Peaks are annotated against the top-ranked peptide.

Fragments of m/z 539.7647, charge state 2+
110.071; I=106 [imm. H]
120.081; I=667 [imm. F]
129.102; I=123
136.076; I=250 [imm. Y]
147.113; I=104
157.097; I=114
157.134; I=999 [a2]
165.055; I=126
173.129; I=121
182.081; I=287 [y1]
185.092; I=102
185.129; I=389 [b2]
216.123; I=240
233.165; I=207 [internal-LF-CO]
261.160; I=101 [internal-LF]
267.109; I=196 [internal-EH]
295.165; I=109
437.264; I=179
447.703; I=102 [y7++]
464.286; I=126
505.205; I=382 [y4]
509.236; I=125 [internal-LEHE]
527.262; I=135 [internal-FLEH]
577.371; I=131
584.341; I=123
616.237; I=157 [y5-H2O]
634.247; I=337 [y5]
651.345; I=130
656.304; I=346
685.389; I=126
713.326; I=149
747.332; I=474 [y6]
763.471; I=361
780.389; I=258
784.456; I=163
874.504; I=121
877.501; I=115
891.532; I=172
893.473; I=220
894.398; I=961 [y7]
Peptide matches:
  ALFLEHEGY (very strong)
Modifications: none; Molecular formula: C51H71N11O15; Precursor error: +1.6 ppm; Matched intensity: 61%; Bond coverage: 5 of 8; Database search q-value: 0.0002; Precursor neutral mass: 1077.515 Da; Order not shown by the fragments: A1-L2, H6-G8

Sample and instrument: The sample derives from Homo sapiens. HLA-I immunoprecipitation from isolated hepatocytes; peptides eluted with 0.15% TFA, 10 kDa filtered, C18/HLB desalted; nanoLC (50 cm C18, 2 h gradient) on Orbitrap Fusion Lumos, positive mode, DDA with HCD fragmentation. Recorded for this sample: extract: HLA-I bound peptides (immunoprecipitation). The analysis was done without digesting the sample with a protease. MS2 spectra: HCD, acquired on Orbitrap Fusion Lumos.